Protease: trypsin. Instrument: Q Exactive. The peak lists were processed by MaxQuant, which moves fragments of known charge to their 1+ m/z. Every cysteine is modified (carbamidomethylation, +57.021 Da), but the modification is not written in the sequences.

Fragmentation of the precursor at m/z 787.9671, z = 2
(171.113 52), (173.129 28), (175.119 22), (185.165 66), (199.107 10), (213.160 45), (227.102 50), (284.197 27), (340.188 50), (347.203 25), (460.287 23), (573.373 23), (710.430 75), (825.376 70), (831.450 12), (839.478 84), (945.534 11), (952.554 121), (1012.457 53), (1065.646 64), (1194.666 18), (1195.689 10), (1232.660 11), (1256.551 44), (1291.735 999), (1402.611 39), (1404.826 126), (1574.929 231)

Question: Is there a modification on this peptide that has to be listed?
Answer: None to report.

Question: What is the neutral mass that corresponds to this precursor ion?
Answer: Subtract 1.00728 from the m/z and multiply the result by 2: 1573.920 Da.

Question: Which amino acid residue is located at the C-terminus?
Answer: Arginine, written R.

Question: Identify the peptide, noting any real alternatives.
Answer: GLLPEILEHLLTAR (confident)

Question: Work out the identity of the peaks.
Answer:
| m/z | ion |
|---|---|
| 175.119 | y1 |
| 347.203 | y3 |
| 460.287 | y4 |
| 573.373 | y5 |
| 710.430 | y6 |
| 839.478 | y7 |
| 952.554 | y8 |
| 1065.646 | y9 |
| 1291.735 | y11 |
| 1404.826 | y12 |
| 171.113 | b2 |
| 284.197 | b3 |
| 1574.929 | parent |
| 199.107 | internal-PE-CO |
| 227.102 | internal-PE |
| 340.188 | internal-LPE |

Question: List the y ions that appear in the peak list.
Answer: y1, y3, y4, y5, y6, y7, y8, y9, y11 and y12.

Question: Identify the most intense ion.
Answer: The peak at m/z 1291.735 comes from y11, that is, the last 11 residues (PEILEHLLTAR), charge 1+.